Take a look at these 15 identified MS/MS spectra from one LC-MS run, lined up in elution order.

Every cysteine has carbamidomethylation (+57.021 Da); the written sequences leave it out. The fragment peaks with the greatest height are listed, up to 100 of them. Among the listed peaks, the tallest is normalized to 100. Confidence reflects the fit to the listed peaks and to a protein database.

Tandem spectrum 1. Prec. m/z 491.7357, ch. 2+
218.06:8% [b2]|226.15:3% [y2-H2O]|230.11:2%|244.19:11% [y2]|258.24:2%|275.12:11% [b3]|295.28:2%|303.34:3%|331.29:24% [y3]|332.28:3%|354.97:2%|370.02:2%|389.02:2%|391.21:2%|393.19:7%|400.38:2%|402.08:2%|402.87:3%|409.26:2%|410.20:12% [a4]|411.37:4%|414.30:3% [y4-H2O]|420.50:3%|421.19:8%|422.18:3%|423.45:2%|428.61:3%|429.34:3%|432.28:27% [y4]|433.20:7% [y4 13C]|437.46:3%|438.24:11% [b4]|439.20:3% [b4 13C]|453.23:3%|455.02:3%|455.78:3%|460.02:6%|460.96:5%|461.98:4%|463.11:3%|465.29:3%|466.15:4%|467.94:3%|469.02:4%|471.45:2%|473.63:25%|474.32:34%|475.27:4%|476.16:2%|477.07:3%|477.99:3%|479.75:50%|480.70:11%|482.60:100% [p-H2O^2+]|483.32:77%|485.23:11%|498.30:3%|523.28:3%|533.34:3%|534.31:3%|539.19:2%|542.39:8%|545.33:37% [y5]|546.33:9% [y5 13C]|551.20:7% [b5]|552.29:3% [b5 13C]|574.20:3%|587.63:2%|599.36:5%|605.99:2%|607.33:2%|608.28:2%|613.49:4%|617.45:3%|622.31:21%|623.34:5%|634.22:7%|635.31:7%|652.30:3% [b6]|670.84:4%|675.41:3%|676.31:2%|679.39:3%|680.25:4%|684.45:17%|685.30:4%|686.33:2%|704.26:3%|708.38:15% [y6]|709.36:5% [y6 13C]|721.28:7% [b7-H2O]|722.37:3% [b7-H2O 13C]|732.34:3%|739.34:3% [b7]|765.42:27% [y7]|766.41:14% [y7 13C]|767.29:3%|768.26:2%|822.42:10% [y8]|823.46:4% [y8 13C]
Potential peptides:
- CGGYLTSPK, secure
Intensity explained: 44%
Neutral mass: 981.457 Da
Order taken from the database: P8-K9

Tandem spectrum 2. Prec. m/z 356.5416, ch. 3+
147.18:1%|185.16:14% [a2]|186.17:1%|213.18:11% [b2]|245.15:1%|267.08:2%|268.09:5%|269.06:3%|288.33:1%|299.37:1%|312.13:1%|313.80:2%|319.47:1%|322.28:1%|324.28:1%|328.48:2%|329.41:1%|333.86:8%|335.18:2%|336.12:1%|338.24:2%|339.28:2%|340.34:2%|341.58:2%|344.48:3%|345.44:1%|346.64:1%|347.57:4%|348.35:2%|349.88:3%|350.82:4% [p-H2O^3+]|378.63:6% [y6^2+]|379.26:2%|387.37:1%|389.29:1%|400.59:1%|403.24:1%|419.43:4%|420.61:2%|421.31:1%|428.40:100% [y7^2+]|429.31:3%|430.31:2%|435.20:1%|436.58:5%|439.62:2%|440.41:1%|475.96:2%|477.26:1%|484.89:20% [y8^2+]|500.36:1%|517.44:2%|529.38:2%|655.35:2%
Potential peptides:
- VLVTIEHEK, secure
Intensity explained: 61%
Neutral mass: 1066.603 Da
Order taken from the database: T4-K9

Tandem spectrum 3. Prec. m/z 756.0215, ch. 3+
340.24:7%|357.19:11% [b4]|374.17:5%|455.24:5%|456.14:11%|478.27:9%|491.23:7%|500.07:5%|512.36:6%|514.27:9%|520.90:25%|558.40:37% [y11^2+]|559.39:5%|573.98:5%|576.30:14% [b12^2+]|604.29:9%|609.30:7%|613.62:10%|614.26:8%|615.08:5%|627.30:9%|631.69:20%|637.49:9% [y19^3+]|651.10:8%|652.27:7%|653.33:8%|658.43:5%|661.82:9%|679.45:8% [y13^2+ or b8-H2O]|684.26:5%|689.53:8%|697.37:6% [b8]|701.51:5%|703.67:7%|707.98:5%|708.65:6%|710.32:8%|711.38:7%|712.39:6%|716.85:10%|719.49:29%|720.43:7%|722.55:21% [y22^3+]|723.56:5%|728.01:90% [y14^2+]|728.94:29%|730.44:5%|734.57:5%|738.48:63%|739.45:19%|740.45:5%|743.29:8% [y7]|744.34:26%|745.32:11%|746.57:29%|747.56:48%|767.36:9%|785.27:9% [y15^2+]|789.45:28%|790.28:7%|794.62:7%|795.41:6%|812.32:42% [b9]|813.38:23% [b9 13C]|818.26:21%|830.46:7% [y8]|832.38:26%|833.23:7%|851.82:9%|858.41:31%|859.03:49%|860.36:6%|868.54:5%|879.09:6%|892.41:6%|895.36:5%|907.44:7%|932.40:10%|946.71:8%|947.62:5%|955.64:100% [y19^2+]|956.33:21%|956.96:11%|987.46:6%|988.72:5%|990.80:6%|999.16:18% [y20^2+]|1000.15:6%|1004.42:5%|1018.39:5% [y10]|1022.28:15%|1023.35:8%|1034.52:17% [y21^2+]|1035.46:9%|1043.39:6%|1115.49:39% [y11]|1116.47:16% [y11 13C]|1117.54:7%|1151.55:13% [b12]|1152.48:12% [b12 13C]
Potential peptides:
- TPASPGSVDPNQPSTSSGVTHDK, secure
Intensity explained: 36%
Neutral mass: 2265.043 Da
Order taken from the database: P5-V8, P10-Q12, S14-T15, S17-K23

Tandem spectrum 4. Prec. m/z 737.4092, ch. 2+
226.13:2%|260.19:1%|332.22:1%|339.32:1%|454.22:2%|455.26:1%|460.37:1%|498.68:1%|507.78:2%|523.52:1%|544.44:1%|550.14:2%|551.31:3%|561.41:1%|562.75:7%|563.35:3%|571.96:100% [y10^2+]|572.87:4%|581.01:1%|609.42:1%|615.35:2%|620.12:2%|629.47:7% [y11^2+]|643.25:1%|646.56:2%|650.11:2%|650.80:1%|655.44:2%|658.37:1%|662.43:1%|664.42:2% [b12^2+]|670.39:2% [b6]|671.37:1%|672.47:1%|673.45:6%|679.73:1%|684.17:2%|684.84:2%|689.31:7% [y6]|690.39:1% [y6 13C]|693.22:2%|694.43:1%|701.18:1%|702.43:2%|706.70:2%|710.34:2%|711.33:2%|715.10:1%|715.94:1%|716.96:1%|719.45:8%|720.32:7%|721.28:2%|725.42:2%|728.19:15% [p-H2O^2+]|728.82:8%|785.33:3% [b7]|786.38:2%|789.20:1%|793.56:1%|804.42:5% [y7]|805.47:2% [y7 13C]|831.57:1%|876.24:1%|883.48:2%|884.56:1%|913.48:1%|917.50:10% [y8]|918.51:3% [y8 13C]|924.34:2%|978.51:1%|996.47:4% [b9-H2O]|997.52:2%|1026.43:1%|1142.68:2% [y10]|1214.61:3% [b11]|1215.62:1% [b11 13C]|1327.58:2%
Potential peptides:
- SEDPKIDKTTVLK, secure
Intensity explained: 57%
Neutral mass: 1472.804 Da
Order taken from the database: S1-E2, P4-K5, K8-V11

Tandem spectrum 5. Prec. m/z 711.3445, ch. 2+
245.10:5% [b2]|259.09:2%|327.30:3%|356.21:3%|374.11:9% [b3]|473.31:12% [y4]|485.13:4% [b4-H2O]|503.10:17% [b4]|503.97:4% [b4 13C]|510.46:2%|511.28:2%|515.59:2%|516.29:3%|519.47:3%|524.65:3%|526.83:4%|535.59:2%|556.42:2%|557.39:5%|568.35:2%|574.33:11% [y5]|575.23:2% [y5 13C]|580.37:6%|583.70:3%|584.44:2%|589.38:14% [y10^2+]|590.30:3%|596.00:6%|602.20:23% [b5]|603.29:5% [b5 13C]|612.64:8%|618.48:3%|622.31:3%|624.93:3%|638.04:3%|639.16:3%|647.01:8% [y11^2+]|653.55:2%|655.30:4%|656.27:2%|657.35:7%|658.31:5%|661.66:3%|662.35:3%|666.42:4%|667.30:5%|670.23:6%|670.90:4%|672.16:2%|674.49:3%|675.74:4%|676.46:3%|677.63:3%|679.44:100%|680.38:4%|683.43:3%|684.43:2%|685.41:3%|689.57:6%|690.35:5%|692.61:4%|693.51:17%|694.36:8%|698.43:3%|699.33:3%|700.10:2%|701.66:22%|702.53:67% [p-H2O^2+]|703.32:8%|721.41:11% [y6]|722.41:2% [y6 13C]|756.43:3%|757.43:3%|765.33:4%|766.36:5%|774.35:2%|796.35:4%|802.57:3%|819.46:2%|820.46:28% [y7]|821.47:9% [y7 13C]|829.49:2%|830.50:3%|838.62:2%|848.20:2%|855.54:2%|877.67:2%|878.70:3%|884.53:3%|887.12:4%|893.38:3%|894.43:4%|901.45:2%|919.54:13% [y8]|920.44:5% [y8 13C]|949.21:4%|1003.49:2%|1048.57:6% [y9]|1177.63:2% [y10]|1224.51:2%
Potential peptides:
- [+42.0106]-SDEEVVM[+15.9949]TPTKK, secure
Intensity explained: 39%
Neutral mass: 1420.674 Da
Order taken from the database: P9-K12

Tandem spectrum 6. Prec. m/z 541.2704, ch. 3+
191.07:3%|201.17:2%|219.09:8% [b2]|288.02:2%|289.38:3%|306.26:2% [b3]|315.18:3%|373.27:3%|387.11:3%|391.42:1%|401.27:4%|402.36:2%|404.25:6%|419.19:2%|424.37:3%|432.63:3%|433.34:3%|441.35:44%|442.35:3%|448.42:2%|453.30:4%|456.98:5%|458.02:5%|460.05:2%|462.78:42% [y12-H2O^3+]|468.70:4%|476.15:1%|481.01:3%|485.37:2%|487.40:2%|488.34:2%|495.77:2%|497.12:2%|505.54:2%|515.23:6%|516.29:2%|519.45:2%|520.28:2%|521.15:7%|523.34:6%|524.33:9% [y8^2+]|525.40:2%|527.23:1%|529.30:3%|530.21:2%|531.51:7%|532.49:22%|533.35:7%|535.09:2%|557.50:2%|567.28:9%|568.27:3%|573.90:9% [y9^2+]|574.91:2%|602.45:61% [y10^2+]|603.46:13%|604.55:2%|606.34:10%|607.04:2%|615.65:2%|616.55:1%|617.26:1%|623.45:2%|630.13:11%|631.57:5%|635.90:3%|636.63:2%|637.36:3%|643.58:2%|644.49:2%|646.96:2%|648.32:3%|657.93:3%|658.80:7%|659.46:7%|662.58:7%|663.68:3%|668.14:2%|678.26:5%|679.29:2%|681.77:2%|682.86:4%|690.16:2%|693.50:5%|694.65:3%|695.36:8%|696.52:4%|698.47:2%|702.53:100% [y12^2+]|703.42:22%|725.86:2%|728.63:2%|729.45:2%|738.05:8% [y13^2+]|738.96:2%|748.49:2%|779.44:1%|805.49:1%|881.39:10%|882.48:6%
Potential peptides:
- FASIGVENTEENRR, secure
Intensity explained: 38%
Neutral mass: 1620.789 Da
Order taken from the database: E7-R14

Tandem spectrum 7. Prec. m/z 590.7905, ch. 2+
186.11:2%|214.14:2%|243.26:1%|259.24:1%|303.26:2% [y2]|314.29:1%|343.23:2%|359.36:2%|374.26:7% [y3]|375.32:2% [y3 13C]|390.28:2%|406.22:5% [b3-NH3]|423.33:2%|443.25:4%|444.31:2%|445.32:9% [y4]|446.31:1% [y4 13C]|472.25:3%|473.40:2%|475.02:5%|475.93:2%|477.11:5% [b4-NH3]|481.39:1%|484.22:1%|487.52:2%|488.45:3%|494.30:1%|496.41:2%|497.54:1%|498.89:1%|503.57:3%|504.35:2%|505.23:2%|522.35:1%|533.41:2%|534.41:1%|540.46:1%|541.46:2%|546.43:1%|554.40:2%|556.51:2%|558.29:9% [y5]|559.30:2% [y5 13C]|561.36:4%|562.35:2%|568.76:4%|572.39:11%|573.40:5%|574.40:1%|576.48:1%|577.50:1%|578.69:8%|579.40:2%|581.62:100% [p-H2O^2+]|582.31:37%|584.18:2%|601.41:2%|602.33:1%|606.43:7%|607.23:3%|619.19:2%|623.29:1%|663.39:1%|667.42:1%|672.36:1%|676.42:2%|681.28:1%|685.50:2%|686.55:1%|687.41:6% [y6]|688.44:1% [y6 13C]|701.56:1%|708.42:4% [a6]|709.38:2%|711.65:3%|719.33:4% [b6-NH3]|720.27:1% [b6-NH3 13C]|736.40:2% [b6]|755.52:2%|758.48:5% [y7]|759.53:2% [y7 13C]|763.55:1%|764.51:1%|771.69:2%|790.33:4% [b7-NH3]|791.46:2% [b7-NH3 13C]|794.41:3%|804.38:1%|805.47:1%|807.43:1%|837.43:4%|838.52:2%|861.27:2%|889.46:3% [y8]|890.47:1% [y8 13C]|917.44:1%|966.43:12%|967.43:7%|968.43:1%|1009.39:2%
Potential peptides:
- QYMAELAAQR, secure
Intensity explained: 45%
Neutral mass: 1179.566 Da
Order taken from the database: Q1-Y2, Q9-R10

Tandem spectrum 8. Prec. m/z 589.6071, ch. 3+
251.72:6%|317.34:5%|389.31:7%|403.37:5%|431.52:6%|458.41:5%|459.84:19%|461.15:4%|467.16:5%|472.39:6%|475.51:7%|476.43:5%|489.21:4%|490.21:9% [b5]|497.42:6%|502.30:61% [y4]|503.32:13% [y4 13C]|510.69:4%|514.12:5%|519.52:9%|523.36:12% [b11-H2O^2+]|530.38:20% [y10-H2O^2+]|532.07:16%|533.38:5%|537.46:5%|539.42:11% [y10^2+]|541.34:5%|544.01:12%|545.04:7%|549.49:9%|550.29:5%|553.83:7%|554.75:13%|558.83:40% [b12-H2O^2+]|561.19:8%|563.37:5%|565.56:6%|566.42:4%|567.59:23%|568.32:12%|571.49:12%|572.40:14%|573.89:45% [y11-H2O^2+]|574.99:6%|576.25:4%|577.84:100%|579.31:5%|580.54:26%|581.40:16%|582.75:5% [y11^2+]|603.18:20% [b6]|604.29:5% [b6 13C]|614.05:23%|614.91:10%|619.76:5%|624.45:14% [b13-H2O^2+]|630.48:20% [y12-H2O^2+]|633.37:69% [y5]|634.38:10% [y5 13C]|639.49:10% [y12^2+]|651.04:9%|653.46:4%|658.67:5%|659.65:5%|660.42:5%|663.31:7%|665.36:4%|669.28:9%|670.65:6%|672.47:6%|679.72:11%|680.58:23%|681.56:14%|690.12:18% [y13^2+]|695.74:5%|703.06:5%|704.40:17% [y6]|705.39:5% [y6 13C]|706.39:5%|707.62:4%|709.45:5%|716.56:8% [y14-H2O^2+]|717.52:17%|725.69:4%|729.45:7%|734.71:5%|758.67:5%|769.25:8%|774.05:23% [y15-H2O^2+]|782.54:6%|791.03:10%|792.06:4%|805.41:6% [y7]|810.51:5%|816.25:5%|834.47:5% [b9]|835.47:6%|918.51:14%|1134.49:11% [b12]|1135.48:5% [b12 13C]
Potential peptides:
- SDDATLSGSQTAMPVMR, secure
Intensity explained: 40%
Neutral mass: 1765.799 Da
Order taken from the database: S1-A4, G8-S9, P14-R17

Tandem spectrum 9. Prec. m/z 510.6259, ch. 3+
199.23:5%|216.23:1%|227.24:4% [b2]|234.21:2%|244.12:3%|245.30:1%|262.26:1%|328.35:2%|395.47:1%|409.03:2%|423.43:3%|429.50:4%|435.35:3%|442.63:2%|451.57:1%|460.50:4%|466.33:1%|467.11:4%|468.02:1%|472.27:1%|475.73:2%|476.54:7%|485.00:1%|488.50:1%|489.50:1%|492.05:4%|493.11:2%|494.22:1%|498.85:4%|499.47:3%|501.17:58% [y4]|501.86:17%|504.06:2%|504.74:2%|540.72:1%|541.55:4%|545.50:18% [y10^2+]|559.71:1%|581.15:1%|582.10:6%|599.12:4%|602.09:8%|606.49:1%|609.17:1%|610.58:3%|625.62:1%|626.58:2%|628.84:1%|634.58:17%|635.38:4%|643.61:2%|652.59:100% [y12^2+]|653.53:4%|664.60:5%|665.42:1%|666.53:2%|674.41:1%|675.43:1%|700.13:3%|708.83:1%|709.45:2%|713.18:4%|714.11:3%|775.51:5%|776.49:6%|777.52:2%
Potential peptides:
- LITIGTDVTDGLRR, secure
Intensity explained: 49%
Neutral mass: 1528.856 Da
Order taken from the database: T3-I4, G5-D10, G11-R14

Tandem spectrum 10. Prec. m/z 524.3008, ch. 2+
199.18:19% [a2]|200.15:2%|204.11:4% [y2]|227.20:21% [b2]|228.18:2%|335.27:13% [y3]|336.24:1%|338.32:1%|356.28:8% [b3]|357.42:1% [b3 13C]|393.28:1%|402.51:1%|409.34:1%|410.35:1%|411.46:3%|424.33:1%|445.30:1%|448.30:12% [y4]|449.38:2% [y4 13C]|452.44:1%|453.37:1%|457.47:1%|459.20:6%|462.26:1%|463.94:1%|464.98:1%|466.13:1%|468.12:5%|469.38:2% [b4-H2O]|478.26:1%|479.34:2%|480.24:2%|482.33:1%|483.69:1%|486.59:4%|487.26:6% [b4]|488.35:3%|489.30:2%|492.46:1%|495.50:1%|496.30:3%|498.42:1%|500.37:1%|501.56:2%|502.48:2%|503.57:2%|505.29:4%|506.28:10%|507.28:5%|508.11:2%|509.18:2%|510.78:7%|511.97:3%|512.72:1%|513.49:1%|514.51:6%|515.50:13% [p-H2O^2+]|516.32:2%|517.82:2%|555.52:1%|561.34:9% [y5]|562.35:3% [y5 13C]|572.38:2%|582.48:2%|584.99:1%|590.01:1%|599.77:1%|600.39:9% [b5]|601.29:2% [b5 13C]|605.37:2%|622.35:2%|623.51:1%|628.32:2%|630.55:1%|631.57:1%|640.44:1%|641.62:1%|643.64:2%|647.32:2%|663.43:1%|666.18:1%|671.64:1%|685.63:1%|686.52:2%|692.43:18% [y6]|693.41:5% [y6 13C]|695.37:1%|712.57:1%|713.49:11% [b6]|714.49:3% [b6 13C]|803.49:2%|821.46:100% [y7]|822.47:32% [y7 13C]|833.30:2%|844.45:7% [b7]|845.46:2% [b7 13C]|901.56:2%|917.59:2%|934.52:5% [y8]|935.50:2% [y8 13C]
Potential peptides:
- LLEMILMGK, secure
Intensity explained: 67%
Neutral mass: 1046.587 Da
Order taken from the database: G8-K9

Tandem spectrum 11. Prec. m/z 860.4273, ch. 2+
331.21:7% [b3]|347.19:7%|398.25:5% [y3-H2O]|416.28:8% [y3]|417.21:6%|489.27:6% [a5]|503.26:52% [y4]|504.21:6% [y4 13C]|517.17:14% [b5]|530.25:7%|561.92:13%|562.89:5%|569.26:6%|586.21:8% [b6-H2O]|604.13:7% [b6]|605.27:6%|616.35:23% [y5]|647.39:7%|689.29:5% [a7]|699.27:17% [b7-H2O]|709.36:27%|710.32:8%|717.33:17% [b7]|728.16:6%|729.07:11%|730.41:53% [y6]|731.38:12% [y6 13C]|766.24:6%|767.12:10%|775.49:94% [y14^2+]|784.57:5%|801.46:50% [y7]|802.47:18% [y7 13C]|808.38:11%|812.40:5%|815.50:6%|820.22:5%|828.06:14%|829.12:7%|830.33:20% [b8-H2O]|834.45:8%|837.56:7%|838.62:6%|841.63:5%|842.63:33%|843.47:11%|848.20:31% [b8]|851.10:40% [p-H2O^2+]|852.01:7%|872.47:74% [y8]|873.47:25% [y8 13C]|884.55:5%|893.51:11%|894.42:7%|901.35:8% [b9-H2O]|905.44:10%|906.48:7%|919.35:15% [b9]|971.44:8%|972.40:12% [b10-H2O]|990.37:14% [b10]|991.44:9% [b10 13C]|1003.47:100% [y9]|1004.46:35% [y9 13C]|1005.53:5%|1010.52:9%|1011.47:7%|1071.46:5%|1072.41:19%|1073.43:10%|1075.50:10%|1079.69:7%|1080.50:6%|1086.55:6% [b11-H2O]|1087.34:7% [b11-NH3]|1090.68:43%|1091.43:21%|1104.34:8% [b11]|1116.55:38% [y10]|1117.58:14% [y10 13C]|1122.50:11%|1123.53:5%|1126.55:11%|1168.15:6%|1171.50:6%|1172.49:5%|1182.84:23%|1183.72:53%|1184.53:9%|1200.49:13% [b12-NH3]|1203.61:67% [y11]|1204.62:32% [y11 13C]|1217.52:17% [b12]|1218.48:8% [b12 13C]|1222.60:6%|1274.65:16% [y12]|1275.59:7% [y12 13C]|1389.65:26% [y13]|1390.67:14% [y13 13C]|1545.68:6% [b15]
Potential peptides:
- GLCDASLMAANISQLR, secure
Intensity explained: 65%
Neutral mass: 1718.840 Da
Order taken from the database: G1-L2, Q14-L15

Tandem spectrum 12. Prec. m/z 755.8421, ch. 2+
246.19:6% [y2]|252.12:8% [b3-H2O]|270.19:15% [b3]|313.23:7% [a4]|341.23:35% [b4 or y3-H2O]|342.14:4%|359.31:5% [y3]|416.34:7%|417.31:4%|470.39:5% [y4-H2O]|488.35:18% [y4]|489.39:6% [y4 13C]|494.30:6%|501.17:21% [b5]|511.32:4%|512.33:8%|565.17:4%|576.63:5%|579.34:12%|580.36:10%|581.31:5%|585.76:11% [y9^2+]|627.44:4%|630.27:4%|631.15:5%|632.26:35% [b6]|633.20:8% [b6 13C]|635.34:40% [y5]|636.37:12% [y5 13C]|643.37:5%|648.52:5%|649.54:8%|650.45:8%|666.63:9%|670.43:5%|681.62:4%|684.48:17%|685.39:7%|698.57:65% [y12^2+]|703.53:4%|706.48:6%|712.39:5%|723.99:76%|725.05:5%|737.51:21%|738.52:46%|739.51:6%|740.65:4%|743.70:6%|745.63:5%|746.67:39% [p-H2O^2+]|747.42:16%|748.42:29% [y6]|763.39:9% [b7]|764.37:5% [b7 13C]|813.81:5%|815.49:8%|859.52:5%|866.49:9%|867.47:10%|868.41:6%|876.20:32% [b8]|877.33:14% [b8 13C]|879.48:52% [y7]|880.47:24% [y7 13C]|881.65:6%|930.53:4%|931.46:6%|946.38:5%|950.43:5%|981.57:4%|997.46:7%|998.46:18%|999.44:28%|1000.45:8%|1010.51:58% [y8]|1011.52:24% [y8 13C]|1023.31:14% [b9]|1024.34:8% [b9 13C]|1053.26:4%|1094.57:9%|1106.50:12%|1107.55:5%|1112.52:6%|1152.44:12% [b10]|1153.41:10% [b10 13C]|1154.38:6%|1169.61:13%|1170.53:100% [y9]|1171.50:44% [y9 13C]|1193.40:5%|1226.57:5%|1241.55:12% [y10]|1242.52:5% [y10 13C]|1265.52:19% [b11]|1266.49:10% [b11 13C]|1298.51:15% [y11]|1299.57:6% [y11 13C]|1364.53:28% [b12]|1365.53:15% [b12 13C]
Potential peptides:
- DPGACMMLM[+15.9949]ELVK, secure
Intensity explained: 62%
Neutral mass: 1509.670 Da
Order taken from the database: none

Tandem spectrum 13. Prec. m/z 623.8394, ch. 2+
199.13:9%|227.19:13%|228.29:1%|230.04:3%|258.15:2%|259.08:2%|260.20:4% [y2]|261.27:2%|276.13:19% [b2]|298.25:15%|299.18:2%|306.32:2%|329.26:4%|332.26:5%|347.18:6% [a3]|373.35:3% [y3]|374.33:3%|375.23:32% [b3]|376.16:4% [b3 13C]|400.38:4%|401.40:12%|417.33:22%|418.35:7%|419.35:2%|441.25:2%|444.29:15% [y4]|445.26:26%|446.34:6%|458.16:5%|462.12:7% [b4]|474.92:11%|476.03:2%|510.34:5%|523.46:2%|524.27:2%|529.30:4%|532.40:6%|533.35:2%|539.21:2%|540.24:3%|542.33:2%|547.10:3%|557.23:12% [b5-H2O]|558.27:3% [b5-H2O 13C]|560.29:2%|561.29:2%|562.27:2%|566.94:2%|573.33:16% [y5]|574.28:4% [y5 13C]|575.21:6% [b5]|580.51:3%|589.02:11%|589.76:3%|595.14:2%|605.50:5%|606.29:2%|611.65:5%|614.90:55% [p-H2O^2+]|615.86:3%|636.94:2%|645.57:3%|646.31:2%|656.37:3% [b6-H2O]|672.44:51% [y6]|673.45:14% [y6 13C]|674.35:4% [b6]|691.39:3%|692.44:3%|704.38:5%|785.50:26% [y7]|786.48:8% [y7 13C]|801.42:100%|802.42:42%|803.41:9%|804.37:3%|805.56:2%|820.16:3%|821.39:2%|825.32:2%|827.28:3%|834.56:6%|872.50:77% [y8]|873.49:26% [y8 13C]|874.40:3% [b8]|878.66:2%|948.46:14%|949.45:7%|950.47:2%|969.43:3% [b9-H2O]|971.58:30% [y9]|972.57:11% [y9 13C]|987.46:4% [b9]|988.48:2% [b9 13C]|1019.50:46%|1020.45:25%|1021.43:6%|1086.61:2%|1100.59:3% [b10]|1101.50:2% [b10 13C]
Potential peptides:
- CDVSIVEALLK, secure
Intensity explained: 46%
Neutral mass: 1245.664 Da
Order taken from the database: C1-D2

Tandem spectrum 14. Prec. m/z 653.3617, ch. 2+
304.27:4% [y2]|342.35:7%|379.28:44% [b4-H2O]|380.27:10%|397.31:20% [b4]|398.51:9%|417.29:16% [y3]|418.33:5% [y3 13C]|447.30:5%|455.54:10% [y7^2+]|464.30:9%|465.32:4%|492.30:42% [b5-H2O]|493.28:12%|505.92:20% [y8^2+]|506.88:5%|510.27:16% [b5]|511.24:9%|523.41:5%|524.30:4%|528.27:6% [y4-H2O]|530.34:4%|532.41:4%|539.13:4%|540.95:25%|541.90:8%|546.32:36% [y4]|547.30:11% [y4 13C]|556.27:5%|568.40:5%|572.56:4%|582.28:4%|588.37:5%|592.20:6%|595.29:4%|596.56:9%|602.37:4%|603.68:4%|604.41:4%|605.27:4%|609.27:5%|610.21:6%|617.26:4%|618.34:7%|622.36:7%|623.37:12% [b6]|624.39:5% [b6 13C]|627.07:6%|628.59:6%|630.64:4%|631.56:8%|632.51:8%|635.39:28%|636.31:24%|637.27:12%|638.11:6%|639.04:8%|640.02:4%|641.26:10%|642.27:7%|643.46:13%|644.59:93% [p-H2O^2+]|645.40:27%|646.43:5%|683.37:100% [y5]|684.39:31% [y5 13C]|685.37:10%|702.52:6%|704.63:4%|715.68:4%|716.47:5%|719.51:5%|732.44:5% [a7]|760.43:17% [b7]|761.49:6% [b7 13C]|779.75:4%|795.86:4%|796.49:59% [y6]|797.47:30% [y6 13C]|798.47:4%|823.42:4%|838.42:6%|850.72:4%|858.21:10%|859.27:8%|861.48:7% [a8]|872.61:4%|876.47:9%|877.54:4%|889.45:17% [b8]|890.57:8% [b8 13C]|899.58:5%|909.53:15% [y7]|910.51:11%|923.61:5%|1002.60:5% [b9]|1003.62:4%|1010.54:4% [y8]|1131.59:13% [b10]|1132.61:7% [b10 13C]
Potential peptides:
- [-17.0265]-QIATLLHELER, secure
Intensity explained: 57%
Neutral mass: 1304.709 Da
Order taken from the database: Q1-A3

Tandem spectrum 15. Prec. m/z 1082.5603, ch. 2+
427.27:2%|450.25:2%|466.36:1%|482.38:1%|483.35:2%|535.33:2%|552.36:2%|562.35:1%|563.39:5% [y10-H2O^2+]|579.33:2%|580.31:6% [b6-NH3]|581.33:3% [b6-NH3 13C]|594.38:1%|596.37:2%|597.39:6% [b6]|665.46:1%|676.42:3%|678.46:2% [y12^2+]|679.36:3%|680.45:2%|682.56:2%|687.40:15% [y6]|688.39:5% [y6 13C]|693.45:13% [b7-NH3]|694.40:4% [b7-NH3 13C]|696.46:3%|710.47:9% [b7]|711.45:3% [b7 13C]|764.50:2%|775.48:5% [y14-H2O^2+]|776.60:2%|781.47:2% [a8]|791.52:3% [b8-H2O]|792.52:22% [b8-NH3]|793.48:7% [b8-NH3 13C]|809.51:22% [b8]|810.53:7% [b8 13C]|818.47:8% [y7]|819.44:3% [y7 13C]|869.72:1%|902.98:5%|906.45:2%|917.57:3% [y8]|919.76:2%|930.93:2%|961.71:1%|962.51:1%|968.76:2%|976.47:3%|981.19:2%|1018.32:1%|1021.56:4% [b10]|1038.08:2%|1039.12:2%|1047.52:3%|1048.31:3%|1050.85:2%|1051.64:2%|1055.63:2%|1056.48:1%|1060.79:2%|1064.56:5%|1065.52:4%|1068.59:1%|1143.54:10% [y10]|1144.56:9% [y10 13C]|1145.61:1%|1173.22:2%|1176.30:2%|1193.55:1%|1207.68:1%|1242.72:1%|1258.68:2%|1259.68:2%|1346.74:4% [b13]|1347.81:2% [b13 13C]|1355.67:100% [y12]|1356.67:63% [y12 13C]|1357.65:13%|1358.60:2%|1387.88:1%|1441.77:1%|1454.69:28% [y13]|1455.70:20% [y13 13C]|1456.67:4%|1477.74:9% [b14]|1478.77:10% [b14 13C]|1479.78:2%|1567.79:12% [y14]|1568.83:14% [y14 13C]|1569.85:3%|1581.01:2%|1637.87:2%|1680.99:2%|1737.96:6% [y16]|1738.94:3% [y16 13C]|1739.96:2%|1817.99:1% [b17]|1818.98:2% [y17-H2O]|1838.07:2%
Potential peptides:
- NNVVGIIVPDPEVMPGWAEK, secure
Intensity explained: 77%
Neutral mass: 2163.106 Da
Order taken from the database: N1-V4, G5-I6, P9-D10, P11-E12, P15-W17, A18-K20

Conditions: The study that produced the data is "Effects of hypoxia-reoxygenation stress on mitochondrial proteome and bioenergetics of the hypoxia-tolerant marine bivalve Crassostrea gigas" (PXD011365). The sample comes from Magallana gigas. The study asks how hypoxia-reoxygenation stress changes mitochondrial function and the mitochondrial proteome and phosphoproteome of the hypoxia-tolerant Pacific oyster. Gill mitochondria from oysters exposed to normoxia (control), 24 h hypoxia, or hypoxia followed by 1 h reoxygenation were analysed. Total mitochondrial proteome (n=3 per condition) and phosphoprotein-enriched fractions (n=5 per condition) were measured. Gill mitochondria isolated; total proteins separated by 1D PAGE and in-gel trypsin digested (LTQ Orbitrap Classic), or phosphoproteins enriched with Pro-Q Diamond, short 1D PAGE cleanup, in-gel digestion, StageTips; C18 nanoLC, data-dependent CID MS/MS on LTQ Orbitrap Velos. Conditions of this sample: material: gill mitochondria; extract: phosphoprotein-enriched mitochondrial proteins. The enzyme used for digestion was trypsin. Precursors were fragmented using CID. Fragments were measured at unit resolution, so match them within 0.5 m/z.